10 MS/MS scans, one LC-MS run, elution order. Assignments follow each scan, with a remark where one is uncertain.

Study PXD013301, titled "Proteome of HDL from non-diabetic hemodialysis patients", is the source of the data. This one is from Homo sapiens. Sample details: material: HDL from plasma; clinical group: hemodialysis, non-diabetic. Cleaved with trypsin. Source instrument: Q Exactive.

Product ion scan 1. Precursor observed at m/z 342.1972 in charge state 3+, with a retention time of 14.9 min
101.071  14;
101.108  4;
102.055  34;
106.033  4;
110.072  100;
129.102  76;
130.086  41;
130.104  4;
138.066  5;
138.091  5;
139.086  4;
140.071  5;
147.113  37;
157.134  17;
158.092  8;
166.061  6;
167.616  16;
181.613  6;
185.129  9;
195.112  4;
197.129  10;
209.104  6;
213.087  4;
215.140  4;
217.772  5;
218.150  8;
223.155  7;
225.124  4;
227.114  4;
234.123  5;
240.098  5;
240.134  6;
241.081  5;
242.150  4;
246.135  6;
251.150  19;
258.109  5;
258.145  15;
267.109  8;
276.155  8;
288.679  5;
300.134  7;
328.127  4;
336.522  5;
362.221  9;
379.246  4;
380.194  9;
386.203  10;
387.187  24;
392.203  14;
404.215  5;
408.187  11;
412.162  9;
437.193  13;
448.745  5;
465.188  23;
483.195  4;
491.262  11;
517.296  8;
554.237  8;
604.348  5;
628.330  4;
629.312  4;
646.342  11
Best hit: KLHELQEK, 0.99
Mass error: -1.5 ppm
Share of listed intensity explained: 70%
Protein: Apolipoprotein A-I (APOA1, P02647)
Taxon: Homo sapiens
Assignments: H immonium at 110.07 | y1-H2O at 129.10 | y1-NH3 at 130.09 | y1 at 147.11 | E immonium at 102.06 | y3-NH3 at 387.19 | internal LH at 251.15 | y2-H2O at 258.15 | Q immonium at 101.07 | y6^2 at 392.20 | b4-NH3 at 491.26 | y5 at 646.34 | y3-H2O at 386.20 | b3-NH3 at 362.22 | internal LHE at 380.19 | y2 at 276.16 | y4 at 517.30 | internal HE at 267.11 | internal LH-CO at 223.16 | b3-NH3^2 at 181.61 | b4-NH3^2 at 246.14 | internal QE-H2O at 240.10 | y7^2 at 448.75 | y3 at 404.22 | b5-NH3 at 604.35 | internal QE at 258.11 | p-NH3^3 at 336.52 | a1 at 101.11 | y5-H2O at 628.33 | y5-NH3 at 629.31 | internal LQ at 242.15 | y1-H2O+i at 130.10 | b3 at 379.25

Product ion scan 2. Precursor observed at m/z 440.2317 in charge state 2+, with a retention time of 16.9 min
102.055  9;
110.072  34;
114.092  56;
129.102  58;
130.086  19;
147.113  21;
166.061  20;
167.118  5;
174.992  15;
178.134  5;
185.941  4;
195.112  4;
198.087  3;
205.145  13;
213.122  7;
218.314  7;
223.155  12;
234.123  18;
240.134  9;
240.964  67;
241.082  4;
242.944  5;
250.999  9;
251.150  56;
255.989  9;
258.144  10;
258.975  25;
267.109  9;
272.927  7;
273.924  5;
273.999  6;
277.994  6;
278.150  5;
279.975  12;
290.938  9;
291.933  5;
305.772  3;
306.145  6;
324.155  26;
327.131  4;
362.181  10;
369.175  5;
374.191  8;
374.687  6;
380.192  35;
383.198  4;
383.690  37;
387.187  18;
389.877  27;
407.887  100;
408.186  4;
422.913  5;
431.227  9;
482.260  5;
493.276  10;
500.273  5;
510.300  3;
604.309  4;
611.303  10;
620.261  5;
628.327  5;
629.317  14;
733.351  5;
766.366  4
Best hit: LHELQ(-17.03)EK, 0.75 / anything else, 0.25
Assignments: y1-H2O at 129.10 | b2 at 251.15 | y6^2 at 383.69 | b3 at 380.19 | H immonium at 110.07 | y1 at 147.11 | y1-NH3 at 130.09 | y3 at 387.19 | y5 at 629.32 | a2 at 223.16 | y2-H2O at 258.14 | b4 at 493.28 | b3-H2O at 362.18 | y5-H2O at 611.30 | p-H2O^2 at 431.23 | E immonium at 102.06 | y6-H2O^2 at 374.69 | y3-H2O at 369.18 | b6 at 733.35 | y4 at 500.27 | y4-H2O at 482.26 | y6 at 766.37 | b5 at 604.31

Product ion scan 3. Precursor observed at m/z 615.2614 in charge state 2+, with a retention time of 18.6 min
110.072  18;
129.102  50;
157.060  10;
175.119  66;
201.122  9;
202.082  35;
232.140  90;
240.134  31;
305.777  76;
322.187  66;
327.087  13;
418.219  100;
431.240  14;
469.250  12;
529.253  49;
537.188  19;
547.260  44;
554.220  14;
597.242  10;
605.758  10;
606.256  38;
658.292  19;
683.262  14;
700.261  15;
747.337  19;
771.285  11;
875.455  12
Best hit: SNEKAEEWGR with an aluminium ion in place of three protons (+23.958 Da); the site is not settled, 0.90
Protein: Serum amyloid A-4 protein (SAA4, P35542)
Taxon: Homo sapiens
Assignments: y3 at 418.22 | y2 at 232.14 | y1 at 175.12 | y4-H2O at 529.25 | y4 at 547.26 | p-H2O^2 at 606.26 | b2 at 202.08 | y5 at 700.26 | b6 at 683.26

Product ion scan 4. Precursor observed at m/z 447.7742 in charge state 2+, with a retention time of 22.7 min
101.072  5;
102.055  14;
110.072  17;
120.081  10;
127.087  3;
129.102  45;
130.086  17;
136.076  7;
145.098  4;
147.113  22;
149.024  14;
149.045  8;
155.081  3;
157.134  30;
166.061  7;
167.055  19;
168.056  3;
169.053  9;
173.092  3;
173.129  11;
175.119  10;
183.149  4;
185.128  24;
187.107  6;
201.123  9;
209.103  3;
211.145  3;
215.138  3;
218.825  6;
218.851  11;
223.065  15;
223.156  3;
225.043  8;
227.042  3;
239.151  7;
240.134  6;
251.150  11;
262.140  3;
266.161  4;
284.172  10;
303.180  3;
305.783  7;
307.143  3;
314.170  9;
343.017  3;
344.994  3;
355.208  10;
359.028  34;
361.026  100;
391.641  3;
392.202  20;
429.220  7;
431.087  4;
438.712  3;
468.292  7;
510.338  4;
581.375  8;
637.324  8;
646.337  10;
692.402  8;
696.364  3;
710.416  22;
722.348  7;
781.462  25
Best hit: IAELLAHK, 0.99
Mass error: +0.4 ppm
Share of listed intensity explained: 38%
Protein: Serum paraoxonase/arylesterase 1 (PON1, P27169)
Taxon: Homo sapiens
Assignments: y1-H2O at 129.10 | a2 at 157.13 | y7 at 781.46 | b2 at 185.13 | y1 at 147.11 | y6 at 710.42 | H immonium at 110.07 | y1-NH3 at 130.09 | E immonium at 102.06 | y2 at 284.17 | y3 at 355.21 | b3 at 314.17 | y5 at 581.38 | y6-H2O at 692.40 | y4 at 468.29 | y2-H2O at 266.16

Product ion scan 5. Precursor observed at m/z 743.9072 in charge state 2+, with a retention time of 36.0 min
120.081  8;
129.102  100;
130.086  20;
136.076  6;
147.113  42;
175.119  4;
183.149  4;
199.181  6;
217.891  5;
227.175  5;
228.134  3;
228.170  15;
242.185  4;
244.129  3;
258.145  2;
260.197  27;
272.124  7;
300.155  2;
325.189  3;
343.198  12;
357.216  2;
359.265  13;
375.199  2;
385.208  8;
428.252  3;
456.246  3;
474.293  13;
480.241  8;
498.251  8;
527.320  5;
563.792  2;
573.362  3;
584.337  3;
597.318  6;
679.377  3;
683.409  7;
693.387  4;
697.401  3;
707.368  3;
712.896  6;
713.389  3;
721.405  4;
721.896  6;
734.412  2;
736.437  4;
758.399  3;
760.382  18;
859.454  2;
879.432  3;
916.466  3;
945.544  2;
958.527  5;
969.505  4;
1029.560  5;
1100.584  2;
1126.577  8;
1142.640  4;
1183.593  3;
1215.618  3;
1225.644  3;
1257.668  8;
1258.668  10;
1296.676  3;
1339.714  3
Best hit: VKDLATVYVDVLK with an aluminium ion in place of three protons (+23.958 Da) (unlocalised), 0.90
Protein: Apolipoprotein A-I (APOA1, P02647)
Taxon: Homo sapiens
Assignments: y1-H2O at 129.10 | y1 at 147.11 | y2 at 260.20 | y1-NH3 at 130.09 | y6 at 760.38 | b2 at 228.17 | y3 at 359.27 | b3 at 343.20 | y4 at 498.25 | y4-H2O at 480.24 | Y immonium at 136.08 | y5 at 597.32 | b5 at 527.32 | y2-H2O at 242.19 | internal KDLA at 428.25 | b3-H2O at 325.19 | internal KDL at 357.22 | internal DLA at 300.16 | y7 at 859.45

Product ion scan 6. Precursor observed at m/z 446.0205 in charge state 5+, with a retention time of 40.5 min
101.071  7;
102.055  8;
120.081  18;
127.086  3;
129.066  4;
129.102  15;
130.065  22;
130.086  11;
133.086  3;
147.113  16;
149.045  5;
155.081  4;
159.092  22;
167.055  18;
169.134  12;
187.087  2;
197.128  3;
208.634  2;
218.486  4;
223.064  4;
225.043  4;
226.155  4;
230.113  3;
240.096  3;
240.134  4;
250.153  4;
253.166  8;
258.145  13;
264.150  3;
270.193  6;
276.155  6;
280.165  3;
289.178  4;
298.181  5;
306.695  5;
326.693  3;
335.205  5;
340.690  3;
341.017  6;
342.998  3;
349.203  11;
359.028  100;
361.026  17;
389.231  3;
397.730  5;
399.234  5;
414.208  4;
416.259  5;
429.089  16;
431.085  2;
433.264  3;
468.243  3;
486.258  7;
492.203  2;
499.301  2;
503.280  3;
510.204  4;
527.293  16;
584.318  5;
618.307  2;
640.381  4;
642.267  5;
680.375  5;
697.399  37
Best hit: LREQLGPVTQEFWDNLEK plus an aluminium ion in place of three protons (+23.958 Da), site not determined, 0.90
Protein: Apolipoprotein A-I (APOA1, P02647)
Taxon: Homo sapiens
Assignments: b6 at 697.40 | W immonium at 159.09 | F immonium at 120.08 | b4 at 527.29 | y1 at 147.11 | y1-H2O at 129.10 | y2-H2O at 258.15 | y1-NH3 at 130.09 | b6^2 at 349.20 | b2-NH3 at 253.17 | E immonium at 102.06 | Q immonium at 101.07 | y4-NH3 at 486.26 | y2 at 276.16 | b2 at 270.19 | y5 at 642.27 | b7^2 at 397.73 | b6-NH3 at 680.38 | b3 at 399.23 | b5 at 640.38 | internal REQ at 414.21 | b2-NH3^2 at 127.09 | y4 at 503.28 | b6-NH3^2 at 340.69 | b4^2 at 264.15 | a4 at 499.30

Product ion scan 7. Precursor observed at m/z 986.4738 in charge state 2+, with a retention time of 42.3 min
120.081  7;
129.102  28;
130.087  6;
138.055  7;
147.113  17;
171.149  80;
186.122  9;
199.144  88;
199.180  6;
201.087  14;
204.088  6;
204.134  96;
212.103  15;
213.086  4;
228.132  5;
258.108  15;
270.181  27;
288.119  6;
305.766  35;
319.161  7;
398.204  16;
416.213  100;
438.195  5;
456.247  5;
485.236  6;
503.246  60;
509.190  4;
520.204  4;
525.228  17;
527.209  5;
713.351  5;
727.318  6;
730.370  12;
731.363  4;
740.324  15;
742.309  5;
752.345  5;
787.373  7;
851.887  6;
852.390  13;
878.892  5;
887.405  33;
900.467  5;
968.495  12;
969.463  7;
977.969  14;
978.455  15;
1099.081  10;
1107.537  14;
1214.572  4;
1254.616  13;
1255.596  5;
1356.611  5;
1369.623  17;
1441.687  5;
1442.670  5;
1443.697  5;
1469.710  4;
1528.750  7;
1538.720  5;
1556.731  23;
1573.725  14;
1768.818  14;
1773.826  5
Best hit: VVAEGFDFANGINISPDGK, carrying a sodium ion in place of a proton (+21.982 Da) at an undetermined site, 0.90
Protein: Serum paraoxonase/arylesterase 1 (PON1, P27169)
Taxon: Homo sapiens
Assignments: y4 at 416.21 | y2 at 204.13 | b2 at 199.14 | a2 at 171.15 | y5 at 503.25 | y1-H2O at 129.10 | b3 at 270.18 | b15 at 1556.73 | y13 at 1369.62 | y1 at 147.11 | y4-H2O at 398.20 | internal AEG at 258.11 | b7 at 740.32 | b17 at 1768.82 | internal AE at 201.09 | y15 at 1573.73 | p-NH3^2 at 977.97 | y7 at 730.37 | y2-H2O at 186.12 | y3 at 319.16 | y15^2 at 787.37 | F immonium at 120.08 | y1-NH3 at 130.09 | y16^2 at 851.89 | y5-H2O at 485.24 | b5 at 456.25 | b15-H2O at 1538.72 | y7-NH3 at 713.35 | y17-NH3^2 at 878.89 | b13 at 1356.61 | y9 at 900.47 | y17 at 1773.83 | b14 at 1469.71 | internal PD at 213.09

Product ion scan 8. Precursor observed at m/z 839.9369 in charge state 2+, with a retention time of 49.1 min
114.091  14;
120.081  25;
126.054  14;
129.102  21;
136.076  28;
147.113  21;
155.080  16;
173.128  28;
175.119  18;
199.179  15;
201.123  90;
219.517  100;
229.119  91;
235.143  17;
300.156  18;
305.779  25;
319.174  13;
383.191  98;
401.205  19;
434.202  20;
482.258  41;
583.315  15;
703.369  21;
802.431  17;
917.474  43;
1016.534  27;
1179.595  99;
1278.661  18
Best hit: DLATVYVDVLK(+27.99)DSGR, 0.90
Mass error: +1.1 ppm
Share of listed intensity explained: 68%
Protein: Apolipoprotein A-I (APOA1, P02647)
Taxon: Homo sapiens
Assignments: y10 at 1179.60 | b4-H2O at 383.19 | b2 at 229.12 | a2 at 201.12 | y8 at 917.47 | b5-H2O at 482.26 | Y immonium at 136.08 | y9 at 1016.53 | y6 at 703.37 | y4 at 434.20 | b4 at 401.21 | b3 at 300.16 | y1 at 175.12 | y11 at 1278.66 | y7 at 802.43 | y3 at 319.17

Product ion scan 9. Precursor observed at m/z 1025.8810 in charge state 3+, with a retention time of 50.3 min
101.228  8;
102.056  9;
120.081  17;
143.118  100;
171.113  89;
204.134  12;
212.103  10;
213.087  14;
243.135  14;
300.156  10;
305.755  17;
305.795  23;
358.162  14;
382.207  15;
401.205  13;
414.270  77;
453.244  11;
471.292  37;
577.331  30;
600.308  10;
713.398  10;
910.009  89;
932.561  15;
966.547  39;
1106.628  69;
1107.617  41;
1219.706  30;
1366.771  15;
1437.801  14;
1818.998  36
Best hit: GIETGSEDLEILPNGLAFISSGLK(+57.02)YPGIK, 0.35 / anything else, 0.65
Assignments: a2 at 143.12 | b2 at 171.11 | y17^2 at 910.01 | y4 at 414.27 | y10 at 1106.63 | y18^2 at 966.55 | y17 at 1819.00 | y11 at 1219.71 | y5 at 577.33 | F immonium at 120.08 | y8 at 932.56 | internal LPNG at 382.21 | y12 at 1366.77 | y13 at 1437.80 | internal EDL at 358.16 | internal IE at 243.14 | b4 at 401.21 | internal PNGLA at 453.24 | b3 at 300.16 | internal PN at 212.10 | E immonium at 102.06

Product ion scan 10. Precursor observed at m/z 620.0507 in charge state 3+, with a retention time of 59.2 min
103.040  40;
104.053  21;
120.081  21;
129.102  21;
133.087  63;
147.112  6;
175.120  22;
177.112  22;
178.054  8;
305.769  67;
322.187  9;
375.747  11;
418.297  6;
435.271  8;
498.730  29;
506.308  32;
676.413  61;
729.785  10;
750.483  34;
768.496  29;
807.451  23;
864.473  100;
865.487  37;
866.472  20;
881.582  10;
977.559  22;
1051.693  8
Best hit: AK(+57.02)LIALTLLGMGLALFR, 0.35 / (+57.02)-AKLIALTLLGMGLALFR, 0.25 / anything else, 0.40
The fragments leave the site open.
Assignments for the first candidate: y8 at 864.47 | y6 at 676.41 | b7-H2O at 750.48 | y4 at 506.31 | b7 at 768.50 | y7 at 807.45 | y1 at 175.12 | y9 at 977.56 | b3-NH3^2 at 177.11 | b2-H2O^2 at 120.08 | M immonium at 104.05 | b7-H2O^2 at 375.75 | b8 at 881.58 | y2 at 322.19 | y3 at 435.27 | b10 at 1051.69